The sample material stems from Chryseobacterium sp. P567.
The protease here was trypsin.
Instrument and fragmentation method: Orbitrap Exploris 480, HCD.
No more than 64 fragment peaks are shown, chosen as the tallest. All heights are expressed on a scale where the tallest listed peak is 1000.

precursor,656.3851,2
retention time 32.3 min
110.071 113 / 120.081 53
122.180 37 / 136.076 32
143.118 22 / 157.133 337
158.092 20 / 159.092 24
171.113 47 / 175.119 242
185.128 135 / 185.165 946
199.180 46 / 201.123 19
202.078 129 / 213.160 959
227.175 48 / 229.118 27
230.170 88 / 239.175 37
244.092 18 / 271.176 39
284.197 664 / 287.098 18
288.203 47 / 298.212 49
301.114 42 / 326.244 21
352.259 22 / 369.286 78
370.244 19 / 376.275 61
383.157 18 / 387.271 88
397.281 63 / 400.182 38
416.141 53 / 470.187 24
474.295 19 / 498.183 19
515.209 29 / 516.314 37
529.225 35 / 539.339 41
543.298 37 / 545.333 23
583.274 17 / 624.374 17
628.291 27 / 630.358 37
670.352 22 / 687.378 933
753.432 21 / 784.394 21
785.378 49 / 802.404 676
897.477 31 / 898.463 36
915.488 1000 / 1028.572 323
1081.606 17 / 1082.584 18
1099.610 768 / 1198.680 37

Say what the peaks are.
y(8): 915.488
b(2): 213.160
a(2): 185.165
y(6): 687.378
y(10): 1099.610
y(7): 802.404
b(3): 284.197
internal-AI-CO: 157.133
y(9): 1028.572
y(1): 175.119
internal-AI: 185.128
y(3): 387.271
a(4): 369.286
b(4): 397.281
internal-DGNE: 416.141
internal-AIL: 298.212
y(7)-NH3: 785.378
internal-IL: 227.175
y(2): 288.203
internal-VA: 171.113
internal-IL-CO: 199.180
internal-GNE: 301.114
y(2)-NH3: 271.176
internal-LDGN: 400.182
y(5): 630.358
y(11): 1198.680
y(4): 516.314
y(8)-NH3: 898.463
y(8)-H2O: 897.477
internal-LD: 229.118
internal-VA-CO: 143.118
y(6)-NH3: 670.352
y(7)-H2O: 784.394
y(1)-NH3: 158.092
internal-LD-CO: 201.123
y(3)-NH3: 370.244
internal-DGN: 287.098
internal-NE: 244.092
y(10)-NH3: 1082.584
y(10)-H2O: 1081.606

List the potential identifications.
LVAILDGNEVIR (almost certain)

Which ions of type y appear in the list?
y1, y2, y3, y4, y5, y6, y7, y8, y9, y10 and y11.

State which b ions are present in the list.
b2, b3 and b4.

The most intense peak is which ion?
The identity of the m/z 915.488 peak is y(8): the last 8 residues (LDGNEVIR), charge 1+.

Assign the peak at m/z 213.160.
m/z 213.160, ion b(2), the first 2 residues (LV), charge 1+.